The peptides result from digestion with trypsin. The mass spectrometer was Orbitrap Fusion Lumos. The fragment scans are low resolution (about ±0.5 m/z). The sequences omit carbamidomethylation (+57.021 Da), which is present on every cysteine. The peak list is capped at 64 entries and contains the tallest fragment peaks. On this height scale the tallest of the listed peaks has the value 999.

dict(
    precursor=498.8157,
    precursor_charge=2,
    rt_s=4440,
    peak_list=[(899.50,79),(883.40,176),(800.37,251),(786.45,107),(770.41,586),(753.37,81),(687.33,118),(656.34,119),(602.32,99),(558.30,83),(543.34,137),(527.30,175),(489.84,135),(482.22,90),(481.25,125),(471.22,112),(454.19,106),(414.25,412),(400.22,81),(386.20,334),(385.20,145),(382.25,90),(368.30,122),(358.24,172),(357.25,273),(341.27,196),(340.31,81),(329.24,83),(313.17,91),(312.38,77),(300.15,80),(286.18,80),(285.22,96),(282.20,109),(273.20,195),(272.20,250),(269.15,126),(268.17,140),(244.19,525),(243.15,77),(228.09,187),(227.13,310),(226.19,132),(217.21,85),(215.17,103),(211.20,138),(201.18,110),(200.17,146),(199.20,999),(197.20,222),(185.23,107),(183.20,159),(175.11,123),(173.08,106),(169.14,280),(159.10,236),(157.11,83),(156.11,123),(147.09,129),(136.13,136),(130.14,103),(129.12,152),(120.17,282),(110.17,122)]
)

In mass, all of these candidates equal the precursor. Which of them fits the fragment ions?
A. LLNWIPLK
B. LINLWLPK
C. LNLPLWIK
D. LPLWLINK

B (LINLWLPK). Matched ions (b and y): 9 for A, 13 for B, 6 for C and 5 for D.

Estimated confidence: 0.99
Fragment annotation:
199.20 a2
770.41 y6
244.19 y2
386.20 y6²⁺
227.13 b2
357.25 y3
272.20 y4²⁺
159.10 imm. W
341.27 b3
883.40 y7
129.12 y1-H2O
543.34 y4
489.84 prec-H2O²⁺
226.19 y2-H2O
147.09 y1
656.34 y5
454.19 b4
313.17 a3
753.37 b6 or y6-NH3